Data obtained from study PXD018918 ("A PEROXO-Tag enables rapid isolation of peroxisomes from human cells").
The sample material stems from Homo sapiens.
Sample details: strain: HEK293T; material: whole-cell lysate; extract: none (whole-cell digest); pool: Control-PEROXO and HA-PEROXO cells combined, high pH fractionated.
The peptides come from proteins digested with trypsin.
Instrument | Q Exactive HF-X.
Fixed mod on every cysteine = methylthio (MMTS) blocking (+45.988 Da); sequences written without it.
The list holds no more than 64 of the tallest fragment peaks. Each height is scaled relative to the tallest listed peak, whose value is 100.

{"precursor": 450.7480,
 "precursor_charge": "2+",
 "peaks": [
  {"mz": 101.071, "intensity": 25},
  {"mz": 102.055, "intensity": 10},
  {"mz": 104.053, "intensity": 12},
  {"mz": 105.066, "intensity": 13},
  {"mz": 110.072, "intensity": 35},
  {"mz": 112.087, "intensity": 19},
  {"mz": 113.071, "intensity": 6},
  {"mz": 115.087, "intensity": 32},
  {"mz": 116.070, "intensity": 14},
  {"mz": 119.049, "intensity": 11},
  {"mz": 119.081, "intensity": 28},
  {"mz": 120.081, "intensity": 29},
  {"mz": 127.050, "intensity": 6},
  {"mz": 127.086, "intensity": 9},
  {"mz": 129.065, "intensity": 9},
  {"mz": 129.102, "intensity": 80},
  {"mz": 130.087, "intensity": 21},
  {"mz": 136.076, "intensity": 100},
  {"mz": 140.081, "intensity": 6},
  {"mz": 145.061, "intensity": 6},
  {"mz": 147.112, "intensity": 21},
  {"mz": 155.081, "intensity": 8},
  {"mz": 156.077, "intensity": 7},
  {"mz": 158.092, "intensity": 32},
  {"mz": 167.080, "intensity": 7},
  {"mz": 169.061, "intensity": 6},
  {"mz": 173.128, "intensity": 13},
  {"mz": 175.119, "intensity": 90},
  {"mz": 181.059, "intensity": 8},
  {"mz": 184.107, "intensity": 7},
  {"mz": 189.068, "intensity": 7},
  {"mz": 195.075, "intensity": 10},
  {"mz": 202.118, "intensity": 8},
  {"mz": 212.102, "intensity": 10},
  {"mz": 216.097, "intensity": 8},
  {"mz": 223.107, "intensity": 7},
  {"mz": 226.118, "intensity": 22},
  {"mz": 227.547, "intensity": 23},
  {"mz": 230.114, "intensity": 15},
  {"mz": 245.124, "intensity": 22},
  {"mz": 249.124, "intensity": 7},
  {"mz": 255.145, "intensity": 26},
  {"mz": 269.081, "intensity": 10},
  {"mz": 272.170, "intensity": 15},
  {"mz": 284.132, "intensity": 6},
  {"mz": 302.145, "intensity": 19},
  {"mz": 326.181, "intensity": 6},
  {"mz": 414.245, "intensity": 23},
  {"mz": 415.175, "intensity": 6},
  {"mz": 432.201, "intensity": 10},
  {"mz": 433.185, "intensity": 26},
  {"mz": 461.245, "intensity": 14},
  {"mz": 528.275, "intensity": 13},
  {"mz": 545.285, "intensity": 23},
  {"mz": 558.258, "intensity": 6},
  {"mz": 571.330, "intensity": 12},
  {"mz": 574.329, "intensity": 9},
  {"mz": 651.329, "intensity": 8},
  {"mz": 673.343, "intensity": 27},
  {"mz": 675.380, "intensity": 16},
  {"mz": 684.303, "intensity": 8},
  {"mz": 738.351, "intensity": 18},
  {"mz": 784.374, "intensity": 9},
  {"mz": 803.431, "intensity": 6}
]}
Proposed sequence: AGPTLAQSR (55%); alternatively PQTIGAASR (20%); alternatively another sequence or form (25%)
Different peptides fit this precursor.
Measured neutral mass: 899.481 Da
Identified fragments (top candidate):
| m/z | ion |
|---|---|
| 101.071 | a2 |
| 112.087 | imm. R-NH3 |
| 129.065 | b2 |
| 158.092 | y1-NH3 |
| 175.119 | y1 |
| 226.118 | b3 |
| 245.124 | y2-NH3 |
| 461.245 | y4 |
| 574.329 | y5 |
| 675.380 | y6 |